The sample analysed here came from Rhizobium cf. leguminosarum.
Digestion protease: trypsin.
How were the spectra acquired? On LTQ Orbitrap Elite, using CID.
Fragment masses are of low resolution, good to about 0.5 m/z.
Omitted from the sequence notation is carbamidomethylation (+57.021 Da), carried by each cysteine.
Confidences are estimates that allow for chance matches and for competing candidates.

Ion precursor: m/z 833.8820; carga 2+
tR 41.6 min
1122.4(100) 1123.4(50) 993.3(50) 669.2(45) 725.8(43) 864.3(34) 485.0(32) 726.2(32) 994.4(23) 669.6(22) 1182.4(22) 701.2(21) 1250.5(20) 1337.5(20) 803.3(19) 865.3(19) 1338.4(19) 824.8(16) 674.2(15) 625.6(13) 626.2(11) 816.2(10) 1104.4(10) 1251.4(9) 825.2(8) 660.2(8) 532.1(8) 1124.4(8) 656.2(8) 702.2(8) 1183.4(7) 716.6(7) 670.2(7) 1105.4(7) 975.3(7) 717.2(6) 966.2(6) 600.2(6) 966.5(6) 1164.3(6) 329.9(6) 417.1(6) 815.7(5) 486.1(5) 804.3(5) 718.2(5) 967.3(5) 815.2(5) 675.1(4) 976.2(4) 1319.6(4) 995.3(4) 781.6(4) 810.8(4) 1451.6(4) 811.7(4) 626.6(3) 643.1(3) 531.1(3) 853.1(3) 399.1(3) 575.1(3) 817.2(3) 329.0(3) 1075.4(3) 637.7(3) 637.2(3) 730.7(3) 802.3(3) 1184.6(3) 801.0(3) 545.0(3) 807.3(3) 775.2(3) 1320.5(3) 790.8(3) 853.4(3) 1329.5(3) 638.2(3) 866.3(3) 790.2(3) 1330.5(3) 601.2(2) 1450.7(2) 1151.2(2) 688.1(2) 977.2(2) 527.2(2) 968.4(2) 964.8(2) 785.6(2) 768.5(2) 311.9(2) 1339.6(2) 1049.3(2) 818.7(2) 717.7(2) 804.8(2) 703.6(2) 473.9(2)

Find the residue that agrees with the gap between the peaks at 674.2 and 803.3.
Peak-to-peak difference 129.1; matches glutamate (E), residue mass 129.0.

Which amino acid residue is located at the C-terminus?
Arginine (R)

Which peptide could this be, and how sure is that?
SEVTKEEYTDFYR
ID confidence: 99%

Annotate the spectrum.
- 399.1: b4-H2O
- 417.1: b4
- 485.0: y3
- 486.1: y3 isotope
- 527.2: b5-H2O
- 600.2: y4
- 601.2: y4 isotope
- 625.6: y9++
- 656.2: b6-H2O
- 674.2: b6
- 675.1: b6 isotope
- 701.2: y5
- 702.2: y5 isotope
- 725.8: y11++
- 803.3: b7
- 804.3: b7 isotope
- 824.8: precursor-H2O++
- 864.3: y6
- 865.3: y6 isotope
- 966.5: b8
- 975.3: y7-H2O
- 993.3: y7
- 994.4: y7 isotope
- 1104.4: y8-H2O
- 1122.4: y8
- 1123.4: y8 isotope
- 1164.3: b10-H2O
- 1182.4: b10
- 1183.4: b10 isotope
- 1250.5: y9
- 1251.4: y9 isotope
- 1329.5: b11
- 1330.5: b11 isotope

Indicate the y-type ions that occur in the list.
y3, y4, y5, y6, y7, y8, y9 and y11.